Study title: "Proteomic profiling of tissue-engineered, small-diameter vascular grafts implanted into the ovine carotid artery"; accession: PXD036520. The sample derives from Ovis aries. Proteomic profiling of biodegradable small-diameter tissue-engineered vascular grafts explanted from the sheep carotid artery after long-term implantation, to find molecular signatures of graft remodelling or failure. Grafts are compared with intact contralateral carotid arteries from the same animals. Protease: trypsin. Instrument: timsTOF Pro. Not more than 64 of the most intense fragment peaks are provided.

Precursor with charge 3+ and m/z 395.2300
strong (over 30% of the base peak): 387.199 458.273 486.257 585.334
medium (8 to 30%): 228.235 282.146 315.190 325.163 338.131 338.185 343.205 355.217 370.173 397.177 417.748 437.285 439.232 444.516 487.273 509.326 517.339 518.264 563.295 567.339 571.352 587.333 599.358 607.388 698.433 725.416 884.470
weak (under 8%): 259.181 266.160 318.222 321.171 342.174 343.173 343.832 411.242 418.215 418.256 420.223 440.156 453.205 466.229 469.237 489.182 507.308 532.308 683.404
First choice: RTEVLTSLHK (very likely)
Modifications: none | Chemical formula: C51H90N16O16 | Calculated mass: 1182.6721 Da | Matched intensity: 30% | Bonds covered: 3 of 9 | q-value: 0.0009 | Observed mass: 1182.668 Da | Order not shown by the fragments: R1-E3, T6-K10
Peak annotations: 266.160 -> y2-18, 370.173 -> b3-17, 387.199 -> b3, 439.232 -> TSLH internal, 469.237 -> b4-17, 571.352 -> a5, 585.334 -> y5, 599.358 -> b5, 698.433 -> y6